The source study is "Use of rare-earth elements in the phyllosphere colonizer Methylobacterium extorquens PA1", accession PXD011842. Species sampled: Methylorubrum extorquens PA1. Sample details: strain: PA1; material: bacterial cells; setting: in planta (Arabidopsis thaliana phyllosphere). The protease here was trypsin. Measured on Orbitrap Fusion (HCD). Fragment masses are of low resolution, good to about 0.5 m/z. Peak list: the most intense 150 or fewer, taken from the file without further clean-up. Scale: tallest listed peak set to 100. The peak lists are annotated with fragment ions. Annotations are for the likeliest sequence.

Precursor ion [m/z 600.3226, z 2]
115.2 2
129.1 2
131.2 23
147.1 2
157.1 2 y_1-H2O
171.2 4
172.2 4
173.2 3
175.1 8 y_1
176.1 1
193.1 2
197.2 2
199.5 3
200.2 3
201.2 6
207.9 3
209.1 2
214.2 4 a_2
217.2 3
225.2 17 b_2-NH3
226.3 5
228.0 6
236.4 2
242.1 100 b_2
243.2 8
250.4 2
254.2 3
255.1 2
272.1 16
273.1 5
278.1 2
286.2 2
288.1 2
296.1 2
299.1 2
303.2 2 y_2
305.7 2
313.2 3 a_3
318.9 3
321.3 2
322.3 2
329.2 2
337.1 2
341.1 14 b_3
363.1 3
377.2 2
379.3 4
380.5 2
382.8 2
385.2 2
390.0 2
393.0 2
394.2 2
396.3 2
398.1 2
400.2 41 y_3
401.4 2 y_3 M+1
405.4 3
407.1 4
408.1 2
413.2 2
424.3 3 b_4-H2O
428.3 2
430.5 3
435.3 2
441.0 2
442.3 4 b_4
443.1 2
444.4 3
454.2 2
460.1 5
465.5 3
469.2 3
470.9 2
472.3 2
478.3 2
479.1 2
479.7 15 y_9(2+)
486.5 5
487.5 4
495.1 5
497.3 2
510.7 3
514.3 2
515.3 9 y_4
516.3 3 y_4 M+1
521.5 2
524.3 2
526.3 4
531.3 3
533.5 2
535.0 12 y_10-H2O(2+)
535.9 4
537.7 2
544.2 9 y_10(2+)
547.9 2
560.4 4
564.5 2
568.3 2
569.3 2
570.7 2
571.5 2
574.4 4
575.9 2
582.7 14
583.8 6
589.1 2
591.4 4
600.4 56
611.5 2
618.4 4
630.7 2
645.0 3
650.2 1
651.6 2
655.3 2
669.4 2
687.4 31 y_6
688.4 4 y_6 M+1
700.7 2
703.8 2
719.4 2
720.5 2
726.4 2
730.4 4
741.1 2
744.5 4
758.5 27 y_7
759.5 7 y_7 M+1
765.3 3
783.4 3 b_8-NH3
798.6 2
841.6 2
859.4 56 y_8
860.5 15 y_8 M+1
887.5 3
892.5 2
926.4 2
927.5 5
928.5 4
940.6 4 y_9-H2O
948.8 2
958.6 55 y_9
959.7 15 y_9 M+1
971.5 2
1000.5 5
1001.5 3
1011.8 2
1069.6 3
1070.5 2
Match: LQVTAGDDPKR
Probability correct: 0.99
Calculated mass: 1198.6306 Da
Precursor error: +0.0 ppm
Cleavages seen: 9 of 10
Taxon: Methylorubrum extorquens
Observed mass: 1198.631 Da
Residues whose order the peaks leave open: G6-D7